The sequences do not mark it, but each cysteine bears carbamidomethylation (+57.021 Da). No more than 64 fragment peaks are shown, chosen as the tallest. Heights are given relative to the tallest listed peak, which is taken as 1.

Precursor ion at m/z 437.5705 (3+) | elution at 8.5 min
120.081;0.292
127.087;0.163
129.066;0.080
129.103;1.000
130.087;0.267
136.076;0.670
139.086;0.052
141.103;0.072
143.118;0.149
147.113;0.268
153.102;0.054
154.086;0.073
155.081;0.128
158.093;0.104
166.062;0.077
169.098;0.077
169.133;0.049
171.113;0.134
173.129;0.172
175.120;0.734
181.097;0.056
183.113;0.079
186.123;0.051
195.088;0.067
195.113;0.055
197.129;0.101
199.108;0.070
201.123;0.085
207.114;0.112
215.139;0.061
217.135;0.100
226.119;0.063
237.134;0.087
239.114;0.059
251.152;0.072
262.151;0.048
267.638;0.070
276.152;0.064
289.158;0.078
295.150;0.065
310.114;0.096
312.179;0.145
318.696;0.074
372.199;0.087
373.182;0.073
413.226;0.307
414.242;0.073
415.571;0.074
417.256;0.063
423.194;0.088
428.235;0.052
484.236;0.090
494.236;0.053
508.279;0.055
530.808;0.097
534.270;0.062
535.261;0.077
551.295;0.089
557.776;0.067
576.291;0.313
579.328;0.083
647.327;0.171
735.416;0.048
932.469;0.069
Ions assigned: 136.076 Imm-Y; 158.093 y1-NH3; 175.120 y1; 207.114 y3^2; 267.638 b5-NH3^2; 276.152 b5^2; 295.150 y2-NH3; 310.114 int. HGD; 312.179 y2; 372.199 y6-NH3^2; 413.226 y3; 534.270 b5-NH3; 535.261 y9^2; 551.295 b5; 576.291 y4; 647.327 y5; 735.416 b7; 932.469 y8
Top candidate: KLHGDLAYTHR
Est. probability: 0.99
Mods: none
Elemental formula: C58H91N19O16
Error: +0.4 ppm
Cleavages seen: 8 of 10
Protein's organism: Homo sapiens
Observed mass: 1309.690 Da

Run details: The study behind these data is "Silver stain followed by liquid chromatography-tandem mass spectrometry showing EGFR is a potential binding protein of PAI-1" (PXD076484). The sample originates from Homo sapiens. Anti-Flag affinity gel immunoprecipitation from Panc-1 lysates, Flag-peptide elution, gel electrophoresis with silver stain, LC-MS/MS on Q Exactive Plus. Sample conditions: strain: Panc-1; material: pancreatic ductal adenocarcinoma cells; treatment: pull-down with bait Flag-PAI-1; extract: anti-Flag immunoprecipitate. Proteins were subjected to digestion with trypsin. Run on Q Exactive Plus, fragmented with HCD.